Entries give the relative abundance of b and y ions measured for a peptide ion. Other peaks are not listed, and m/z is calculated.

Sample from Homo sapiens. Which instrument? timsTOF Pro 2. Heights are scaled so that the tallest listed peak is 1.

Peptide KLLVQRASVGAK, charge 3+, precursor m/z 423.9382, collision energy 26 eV
275.171 / 0.199 y(3)+ | 355.270 / 0.307 b(3)+ |
408.738 / 0.219 y(8)++ | 448.787 / 0.378 b(8)++ |
454.339 / 0.190 b(4)+ | 458.272 / 0.792 y(9)++ |
461.272 / 0.182 y(5)+ | 498.322 / 0.369 b(9)++ |
514.814 / 1.000 y(10)++ | 526.832 / 0.591 b(10)++ |
532.309 / 0.270 y(6)+ | 562.351 / 0.491 b(11)++ |
571.356 / 0.631 y(11)++ | 582.397 / 0.176 b(5)+ |
688.410 / 0.650 y(7)+ | 816.469 / 0.403 y(8)+ |
896.568 / 0.224 b(8)+ | 915.537 / 0.219 y(9)+ |
995.636 / 0.088 b(9)+ | 1028.621 / 0.261 y(10)+ |
1052.657 / 0.125 b(10)+

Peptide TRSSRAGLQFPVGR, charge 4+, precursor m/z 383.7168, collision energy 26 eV
330.183 / 0.419 b(6)++ | 331.209 / 0.281 y(3)+ |
358.694 / 0.709 b(7)++ | 415.236 / 0.875 b(8)++ |
428.262 / 1.000 y(4)+ | 479.265 / 0.581 b(9)++ |
552.799 / 0.553 b(10)++ | 575.330 / 0.461 y(5)+ |
588.321 / 0.364 b(5)+ | 829.464 / 0.189 b(8)+

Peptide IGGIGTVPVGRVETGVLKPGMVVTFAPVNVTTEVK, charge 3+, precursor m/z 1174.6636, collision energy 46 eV
341.218 / 1.000 b(4)+ | 499.287 / 0.440 b(6)+ |
598.356 / 0.448 b(7)+ | 746.928 / 0.836 b(16)++ |
846.455 / 0.761 y(16)++ | 894.982 / 0.836 y(17)++ |
1057.589 / 0.634 y(10)+ | 1059.609 / 0.067 b(22)++ |
1109.143 / 0.739 b(23)++ | 1159.667 / 0.597 b(24)++ |
1233.201 / 0.328 b(25)++ | 1423.802 / 0.709 b(29)++ |
1638.905 / 0.731 b(33)++